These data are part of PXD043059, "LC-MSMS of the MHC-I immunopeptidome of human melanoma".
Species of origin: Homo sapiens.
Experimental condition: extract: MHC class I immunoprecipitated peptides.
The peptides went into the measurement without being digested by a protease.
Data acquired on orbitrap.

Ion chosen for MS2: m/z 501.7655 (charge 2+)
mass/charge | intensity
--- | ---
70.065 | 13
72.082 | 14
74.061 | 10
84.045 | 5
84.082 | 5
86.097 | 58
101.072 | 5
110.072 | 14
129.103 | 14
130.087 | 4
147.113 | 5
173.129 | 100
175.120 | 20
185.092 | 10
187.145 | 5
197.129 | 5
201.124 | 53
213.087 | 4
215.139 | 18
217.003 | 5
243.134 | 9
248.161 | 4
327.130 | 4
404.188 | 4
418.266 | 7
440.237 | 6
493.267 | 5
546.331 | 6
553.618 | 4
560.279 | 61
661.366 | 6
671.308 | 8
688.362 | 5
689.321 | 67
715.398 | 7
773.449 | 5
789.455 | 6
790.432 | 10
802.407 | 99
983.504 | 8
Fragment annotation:
mz,ion
175.120,y1
404.188,y3
560.279,y5
689.321,y6
802.407,y7
201.124,b2
671.308,y6-H2O
74.061,a1
173.129,a2
215.139,int. IE-CO
243.134,int. IE
72.082,V immonium
84.045,E-H2O immonium
86.097,L/I immonium
Best match: TVIEGVNDR
Estimated confidence: 98%
Chemical formula: C41H71N13O16
Theoretical neutral mass: 1001.5142 Da
Cleavages seen: 5 of 8
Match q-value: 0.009
Residues whose order the peaks leave open: T1-V2, G5-V6, N7-D8